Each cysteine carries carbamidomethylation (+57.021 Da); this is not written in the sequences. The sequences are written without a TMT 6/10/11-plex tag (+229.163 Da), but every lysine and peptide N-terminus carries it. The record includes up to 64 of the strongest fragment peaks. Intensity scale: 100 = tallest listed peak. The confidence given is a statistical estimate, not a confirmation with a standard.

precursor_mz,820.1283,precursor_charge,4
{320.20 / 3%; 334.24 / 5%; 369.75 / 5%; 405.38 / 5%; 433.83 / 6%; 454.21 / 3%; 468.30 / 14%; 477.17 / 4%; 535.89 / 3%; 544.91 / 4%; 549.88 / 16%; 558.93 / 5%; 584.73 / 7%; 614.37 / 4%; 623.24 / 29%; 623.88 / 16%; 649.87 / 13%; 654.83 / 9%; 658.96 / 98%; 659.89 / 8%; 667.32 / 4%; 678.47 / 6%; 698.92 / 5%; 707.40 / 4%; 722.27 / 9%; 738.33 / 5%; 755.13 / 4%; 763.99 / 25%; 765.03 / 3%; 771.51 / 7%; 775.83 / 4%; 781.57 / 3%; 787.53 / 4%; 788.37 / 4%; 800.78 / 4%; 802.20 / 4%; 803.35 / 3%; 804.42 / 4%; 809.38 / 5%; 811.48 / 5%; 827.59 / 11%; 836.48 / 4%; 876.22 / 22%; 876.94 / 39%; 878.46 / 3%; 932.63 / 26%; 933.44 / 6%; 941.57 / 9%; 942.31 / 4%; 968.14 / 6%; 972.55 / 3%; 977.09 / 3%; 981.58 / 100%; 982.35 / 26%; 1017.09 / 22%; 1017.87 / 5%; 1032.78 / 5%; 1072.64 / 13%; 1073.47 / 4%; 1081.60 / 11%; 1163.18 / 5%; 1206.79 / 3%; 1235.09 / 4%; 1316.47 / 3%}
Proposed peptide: SHNVAAGSYEAPLPPGS[Phospho]FHGDFAYGTYR, probability 0.50; SHNVAAGSYEAPLPPGSFHGDFAYGT[Phospho]YR, probability 0.25; SHNVAAGSYEAPLPPGSFHGDFAY[Phospho]GTYR, probability 0.15; SHNVAAGSYEAPLPPGSFHGDFAYGTY[Phospho]R, probability 0.05
Too few site-determining ions to place the modification firmly.
Ion assignments, assuming the first: 876.22 y15^2, 981.58 y17^2, 654.83 y17^3, 1017.09 y18^2, 1081.60 y19^2, 1163.18 y20^2, 1206.79 y21^2, 1235.09 y22^2, 454.21 b2, 334.24 b4^2, 738.33 b5, 369.75 b5^2, 809.38 b6, 623.24 b10^2, 658.96 b11^2, 707.40 b12^2, 763.99 b13^2, 320.20 y2-H2O, 968.14 y18-H3PO4^2, 1072.64 y19-H2O^2, 549.88 b9-H2O^2, 649.87 b11-H2O^2, 827.59 y15-H3PO4^2 or y14^2, 932.63 y17-H3PO4^2 or y16^2

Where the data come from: Organism(s): Homo sapiens. Conditions of this sample: material: liver biopsy; clinical group: chronic hepatitis C virus infection; treatment: before and after direct-acting antiviral therapy mixed in TMT plex. Analysis was carried out on Orbitrap Fusion. Fragments were measured at unit resolution, so match them within 0.5 m/z.